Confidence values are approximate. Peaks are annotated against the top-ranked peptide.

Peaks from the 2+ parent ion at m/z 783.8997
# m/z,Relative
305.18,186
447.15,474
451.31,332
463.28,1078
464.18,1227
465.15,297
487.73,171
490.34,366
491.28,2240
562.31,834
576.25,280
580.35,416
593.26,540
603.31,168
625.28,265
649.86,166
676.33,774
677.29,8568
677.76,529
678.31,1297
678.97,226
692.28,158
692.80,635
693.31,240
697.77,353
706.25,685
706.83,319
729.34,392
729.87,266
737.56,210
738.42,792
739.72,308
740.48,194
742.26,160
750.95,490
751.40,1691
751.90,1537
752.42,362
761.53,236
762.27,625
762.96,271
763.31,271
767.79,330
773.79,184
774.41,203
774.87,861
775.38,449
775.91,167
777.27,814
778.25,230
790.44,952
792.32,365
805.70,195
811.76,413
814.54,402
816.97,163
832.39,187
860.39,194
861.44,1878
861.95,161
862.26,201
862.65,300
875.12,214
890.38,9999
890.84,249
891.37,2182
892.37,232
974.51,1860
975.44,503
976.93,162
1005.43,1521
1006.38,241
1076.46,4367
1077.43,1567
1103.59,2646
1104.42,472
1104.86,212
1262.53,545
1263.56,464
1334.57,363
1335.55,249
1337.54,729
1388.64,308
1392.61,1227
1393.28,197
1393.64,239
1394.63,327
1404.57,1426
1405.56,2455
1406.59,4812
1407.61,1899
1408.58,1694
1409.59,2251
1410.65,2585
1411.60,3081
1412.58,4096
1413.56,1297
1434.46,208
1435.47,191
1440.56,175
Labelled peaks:
464.18 → y3
593.26 → y4
706.25 → y5
777.27 → y6
890.38 → y7
1005.43 → y8
1076.46 → y9
491.28 → b1
562.31 → b2
677.29 → b3
790.44 → b4
861.44 → b5
974.51 → b6
1103.59 → b7
1263.56 → b8
1392.61 → b9
447.15 → y3-NH3
576.25 → y4-NH3
463.28 → a1
774.87 → parent-H2O++
465.15 → y3 13C
778.25 → y6 13C
975.44 → b6 13C
1006.38 → y8 13C
1077.43 → y9 13C
1104.42 → b7 13C
Possible identities:
  (tmtpro)-WADIALEC(cam)ER: 0.99
Mods: a TMTpro tag on the N-terminus and carbamidomethylation on C8
Formula: C62[13C]7H108N16[15N]2O21S
Explained intensity: 47%
Bond coverage: 9 of 9
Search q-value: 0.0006
Precursor neutral mass: 1565.785 Da
Residues whose order the peaks leave open: none

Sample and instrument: The sample analysed here came from Macaca mulatta. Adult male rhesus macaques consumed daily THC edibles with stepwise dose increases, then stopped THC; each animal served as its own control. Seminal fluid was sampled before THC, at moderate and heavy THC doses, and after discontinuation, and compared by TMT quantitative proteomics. Conditions of this sample: run type: fraction series; material: seminal fluid; mixed conditions: pre-THC, moderate THC, heavy THC and post-discontinuation samples plus pooled reference. Proteins were cut into peptides with trypsin. Instrument of acquisition: Orbitrap Fusion. Fragments were measured at unit resolution, so match them within 0.5 m/z.